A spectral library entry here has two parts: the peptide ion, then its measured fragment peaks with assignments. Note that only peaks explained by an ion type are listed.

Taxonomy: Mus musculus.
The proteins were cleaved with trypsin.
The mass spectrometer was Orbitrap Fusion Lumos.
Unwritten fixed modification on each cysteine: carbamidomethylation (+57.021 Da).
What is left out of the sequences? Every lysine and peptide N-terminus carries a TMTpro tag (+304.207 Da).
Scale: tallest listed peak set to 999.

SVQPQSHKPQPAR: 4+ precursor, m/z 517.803
[110.0711 406] <Imm-H>
[112.0868 42] <Imm-R-NH3>
[157.1081 32] <y1-H2O>
[158.0922 197] <y1-NH3>
[175.1187 799] <y1>
[229.1293 41] <y2-NH3>
[305.2142 617] <tag ion>
[313.1505 52] <int. PQS>
[326.1822 211] <y3-NH3>
[343.2086 187] <y3>
[364.2513 109] <a1>
[392.2464 999] <b1>
[463.3198 199] <a2>
[471.2658 47] <y4>
[473.3038 129] <b2-H2O>
[491.3149 625] <b2>
[500.8144 99] <y6^2>
[551.2928 48] <y5-NH3>
[568.3200 778] <y5>
[591.3782 93] <a3>
[619.3729 557] <b3>
[1000.6205 39] <y6>
[1224.7140 159] <y8>
[1449.8243 102] <y10>
Estimated probability: 99%

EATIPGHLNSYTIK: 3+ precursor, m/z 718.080
[110.0710 905] <Imm-H>
[136.0754 40] <Imm-Y>
[155.0813 45] <int. PG>
[167.0925 131] <int. GH-CO>
[195.0870 20] <int. GH>
[223.1550 71] <int. HL-CO>
[251.1500 58] <int. HL>
[292.1401 162] <int. PGH>
[305.2141 158] <tag ion>
[308.1708 22] <int. GHL>
[365.1930 30] <int. HLN>
[405.2241 86] <int. IPGH>
[406.2621 56] <a1>
[434.2567 305] <b1>
[451.3198 446] <y1>
[477.2993 21] <a2>
[505.2939 280] <b2>
[519.2670 49] <int. PGHLN>
[564.4036 202] <y2>
[578.3473 88] <a3>
[588.3309 288] <b3-H2O>
[606.3415 999] <b3>
[619.3478 33] <b9^2>
[653.8588 25] <b10-H2O^2>
[665.4512 191] <y3>
[701.4150 222] <b4-H2O>
[816.4771 24] <b5>
[828.5134 36] <y4>
[873.4993 558] <b6>
[915.5459 74] <y5>
[982.5629 154] <a7>
[1010.5610 200] <b7>
[1029.5897 84] <y6>
Estimated probability: 99%